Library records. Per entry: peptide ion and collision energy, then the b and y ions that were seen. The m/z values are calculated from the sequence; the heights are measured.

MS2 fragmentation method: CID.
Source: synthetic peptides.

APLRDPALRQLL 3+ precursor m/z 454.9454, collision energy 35
132.102 [281] [y1] 169.097 [450] [b2]
219.645 [92] [b4 2+] 245.186 [675] [y2]
265.176 [40] [y4 2+] 277.158 [1981] [b5 2+]
282.181 [240] [b3] 321.719 [525] [y5 2+]
325.685 [1642] [b6 2+] 357.237 [116] [y6 2+]
361.203 [4966] [b7 2+] 405.763 [3160] [y7 2+]
417.745 [1574] [b8 2+] 438.282 [1190] [b4]
495.796 [847] [b9 2+] 529.346 [1991] [y4]
541.327 [360] [y9 2+] 553.309 [2054] [b5]
559.825 [3122] [b10 2+] 597.870 [10000] [y10 2+]
616.367 [9466] [b11 2+] 642.430 [3913] [y5]
646.396 [4119] [y11 2+] 650.362 [417] [b6]
713.467 [311] [y6] 721.399 [846] [b7]
810.520 [1138] [y7] 834.483 [46] [b8]
925.547 [36] [y8]

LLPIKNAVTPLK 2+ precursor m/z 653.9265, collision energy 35
227.175 [226] [b2] 260.197 [41] [y2]
314.705 [11] [y6 2+] 324.228 [165] [b3]
340.229 [78] [b6 2+] 357.250 [569] [y3]
425.281 [14] [b8 2+] 435.774 [208] [y8 2+]
437.312 [126] [b4] 458.297 [532] [y4]
492.316 [131] [y9 2+] 524.332 [326] [b10 2+]
540.842 [10000] [y10 2+] 557.366 [86] [y5]
565.407 [136] [b5] 580.874 [124] [b11 2+]
597.384 [365] [y11 2+] 628.403 [180] [y6]
679.450 [55] [b6] 742.446 [694] [y7]
750.487 [34] [b7] 849.556 [227] [b8]
870.541 [571] [y8] 950.603 [306] [b9]
983.625 [154] [y9] 1047.656 [685] [b10]
1080.678 [1366] [y10] 1160.740 [235] [b11]

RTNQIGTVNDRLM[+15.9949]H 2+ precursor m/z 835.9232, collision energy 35
258.156 [105] [b2] 303.112 [24] [y2]
372.199 [252] [b3] 386.209 [136] [b7 2+]
416.196 [72] [y3] 500.258 [229] [b4]
501.245 [71] [y8 2+] 550.278 [31] [b10 2+]
572.297 [3538] [y4] 586.298 [92] [y10 2+]
613.342 [435] [b5] 628.329 [966] [b11 2+]
650.327 [104] [y11 2+] 670.363 [752] [b6]
684.871 [678] [b12 2+] 687.324 [294] [y5]
707.349 [101] [y12 2+] 758.388 [10000] [b13 2+]
771.411 [402] [b7] 801.367 [473] [y6]
870.479 [338] [b8] 900.436 [105] [y7]
984.522 [309] [b9] 1001.483 [366] [y8]
1058.505 [125] [y9] 1099.549 [8423] [b10]
1171.589 [114] [y10] 1255.650 [202] [b11]
1299.647 [82] [y11] 1368.734 [37] [b12]
1413.690 [63] [y12] 1514.738 [137] [y13]
1515.770 [1159] [b13]

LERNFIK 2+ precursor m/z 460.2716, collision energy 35
147.113 [1294] [y1] 243.134 [190] [b2]
260.197 [487] [y2] 261.158 [41] [y4 2+]
330.677 [427] [b5 2+] 339.208 [2073] [y5 2+]
387.219 [142] [b6 2+] 399.235 [243] [b3]
403.730 [404] [y6 2+] 407.265 [140] [y3]
513.278 [326] [b4] 521.308 [167] [y4]
660.346 [4036] [b5] 677.409 [555] [y5]
773.430 [10000] [b6] 806.452 [212] [y6]

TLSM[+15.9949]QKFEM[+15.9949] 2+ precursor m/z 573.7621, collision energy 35
166.053 [665] [y1] 215.139 [1432] [b2]
295.096 [629] [y2] 302.171 [263] [b3]
353.184 [16] [b6 2+] 423.180 [212] [y6 2+]
426.718 [376] [b7 2+] 442.164 [781] [y3]
449.206 [420] [b4] 466.696 [10000] [y7 2+]
491.239 [724] [b8 2+] 523.238 [771] [y8 2+]
577.265 [43] [b5] 698.318 [1652] [y5]
705.360 [553] [b6] 845.353 [1000] [y6]
852.428 [1628] [b7] 932.385 [6562] [y7]
981.471 [3542] [b8] 1045.469 [21] [y8]

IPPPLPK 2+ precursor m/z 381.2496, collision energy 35
147.113 [148] [y1] 211.144 [3262] [b2]
244.166 [97] [y2] 276.181 [840] [y5 2+]
308.197 [75] [b3] 324.708 [9165] [y6 2+]
357.250 [13] [y3] 405.250 [21] [b4]
454.302 [123] [y4] 518.334 [88] [b5]
551.355 [10000] [y5] 615.386 [30] [b6]
648.408 [1278] [y6]

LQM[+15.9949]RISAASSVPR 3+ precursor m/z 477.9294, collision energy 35
136.589 [16] [y2 2+] 175.119 [228] [y1]
186.124 [101] [y3 2+] 229.640 [38] [y4 2+]
242.150 [885] [b2] 272.172 [953] [y2]
273.147 [600] [b4 2+] 273.156 [600] [y5 2+]
308.674 [147] [y6 2+] 329.689 [475] [b5 2+]
344.193 [119] [y7 2+] 371.240 [1074] [y3]
373.205 [789] [b6 2+] 387.709 [989] [y8 2+]
389.185 [338] [b3] 408.723 [939] [b7 2+]
444.242 [1786] [b8 2+] 444.251 [1786] [y9 2+]
458.272 [2539] [y4] 487.758 [316] [b9 2+]
522.301 [1024] [y10 2+] 531.274 [450] [b10 2+]
545.286 [3762] [b4] 545.304 [3762] [y5]
580.808 [10000] [b11 2+] 595.819 [4771] [y11 2+]
616.341 [2778] [y6] 629.335 [174] [b12 2+]
658.370 [269] [b5] 659.848 [853] [y12 2+]
687.378 [782] [y7] 745.403 [309] [b6]
774.410 [677] [y8] 816.440 [349] [b7]
887.477 [347] [b8] 887.495 [347] [y9]
974.509 [14] [b9] 1043.596 [34] [y10]
1061.541 [12] [b10] 1160.609 [7] [b11]

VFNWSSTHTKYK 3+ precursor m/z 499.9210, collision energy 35
147.113 [5] [y1] 247.144 [905] [b2]
270.163 [7] [y4 2+] 310.176 [31] [y2]
338.692 [31] [y5 2+] 361.187 [194] [b3]
389.216 [52] [y6 2+] 432.732 [144] [y7 2+]
438.271 [54] [y3] 476.248 [648] [y8 2+]
480.222 [62] [b8 2+] 530.746 [17] [b9 2+]
539.319 [62] [y4] 547.266 [81] [b4]
569.288 [803] [y9 2+] 594.793 [36] [b10 2+]
626.309 [10000] [y10 2+] 634.298 [49] [b5]
676.325 [88] [b11 2+] 676.378 [88] [y5]
699.844 [2705] [y11 2+] 721.330 [13] [b6]
777.425 [16] [y6] 822.378 [3] [b7]
864.457 [28] [y7] 951.489 [92] [y8]
959.437 [3] [b8] 1060.485 [1] [b9]
1137.569 [1] [y9] 1188.580 [1] [b10]

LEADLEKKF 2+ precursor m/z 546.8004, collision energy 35
166.086 [831] [y1] 243.134 [5889] [b2]
276.163 [219] [y4 2+] 294.181 [2323] [y2]
314.171 [1030] [b3] 332.705 [770] [y5 2+]
390.219 [183] [y6 2+] 400.213 [315] [b7 2+]
422.276 [4648] [y3] 425.737 [8276] [y7 2+]
429.198 [2598] [b4] 464.261 [5342] [b8 2+]
490.258 [2510] [y8 2+] 542.282 [13] [b5]
551.319 [95] [y4] 664.403 [3037] [y5]
671.325 [2754] [b6] 779.430 [2686] [y6]
799.420 [1107] [b7] 850.467 [10000] [y7]
927.515 [1750] [b8] 979.509 [662] [y8]

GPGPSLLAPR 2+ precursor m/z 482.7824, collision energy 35
155.081 [911] [b2] 175.119 [401] [y1]
212.103 [1042] [b3] 272.172 [4229] [y2]
285.192 [90] [y5 2+] 309.156 [566] [b4]
328.708 [57] [y6 2+] 343.209 [7803] [y3]
377.235 [7339] [y7 2+] 405.745 [4353] [y8 2+]
454.272 [3953] [y9 2+] 456.293 [10000] [y4]
509.272 [2118] [b6] 569.377 [2937] [y5]
622.356 [2983] [b7] 656.409 [2144] [y6]
693.393 [2366] [b8] 753.462 [3679] [y7]
790.446 [176] [b9] 810.483 [7417] [y8]